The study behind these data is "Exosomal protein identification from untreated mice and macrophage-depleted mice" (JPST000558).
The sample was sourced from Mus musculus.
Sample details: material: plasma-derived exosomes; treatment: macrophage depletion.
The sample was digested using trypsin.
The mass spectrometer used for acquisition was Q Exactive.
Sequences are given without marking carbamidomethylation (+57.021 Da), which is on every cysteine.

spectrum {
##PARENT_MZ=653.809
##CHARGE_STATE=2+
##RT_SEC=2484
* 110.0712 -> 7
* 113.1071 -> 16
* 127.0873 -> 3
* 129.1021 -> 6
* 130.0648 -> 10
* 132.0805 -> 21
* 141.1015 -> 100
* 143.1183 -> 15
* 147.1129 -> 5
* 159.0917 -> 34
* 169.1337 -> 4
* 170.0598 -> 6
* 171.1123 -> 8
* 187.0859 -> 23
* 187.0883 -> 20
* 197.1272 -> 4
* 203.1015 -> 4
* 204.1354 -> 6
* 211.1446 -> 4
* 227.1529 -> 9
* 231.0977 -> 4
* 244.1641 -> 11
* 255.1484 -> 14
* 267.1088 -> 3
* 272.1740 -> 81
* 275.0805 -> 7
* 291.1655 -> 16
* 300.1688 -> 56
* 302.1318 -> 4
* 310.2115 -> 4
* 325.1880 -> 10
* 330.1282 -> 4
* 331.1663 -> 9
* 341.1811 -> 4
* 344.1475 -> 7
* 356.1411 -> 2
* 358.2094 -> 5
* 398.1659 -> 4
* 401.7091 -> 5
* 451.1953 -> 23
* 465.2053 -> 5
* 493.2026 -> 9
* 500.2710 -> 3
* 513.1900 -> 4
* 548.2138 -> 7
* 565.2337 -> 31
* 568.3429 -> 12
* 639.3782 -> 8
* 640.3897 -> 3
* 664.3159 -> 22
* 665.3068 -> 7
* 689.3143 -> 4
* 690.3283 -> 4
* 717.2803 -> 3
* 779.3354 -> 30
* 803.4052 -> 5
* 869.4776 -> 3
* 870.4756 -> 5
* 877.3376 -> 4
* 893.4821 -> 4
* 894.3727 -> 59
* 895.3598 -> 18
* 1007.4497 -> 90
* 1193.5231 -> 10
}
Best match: IWLDDVNCSGK (confidence 99%)
Elemental formula: C56H87N15O19S
Calculated mass: 1305.6023 Da
Explained intensity: 54%
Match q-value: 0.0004
Protein match: CD5 antigen-like (Cd5l, Q9QWK4)
Location: 310-320
Taxon: Mus musculus
Neutral mass: 1305.603 Da
Annotation: 129.1021 = y1-H2O | 147.1129 = y1 | 159.0917 = Imm-W | 204.1354 = y2 | 272.1740 = a2 | 275.0805 = int(NC) | 291.1655 = y3 | 300.1688 = b2 | 330.1282 = int(DDV) | 344.1475 = int(LDD) | 451.1953 = y4 | 548.2138 = y5-NH3 | 565.2337 = y5 | 664.3159 = y6 | 779.3354 = y7 | 877.3376 = y8-NH3 | 894.3727 = y8 | 1007.4497 = y9 | 1193.5231 = y10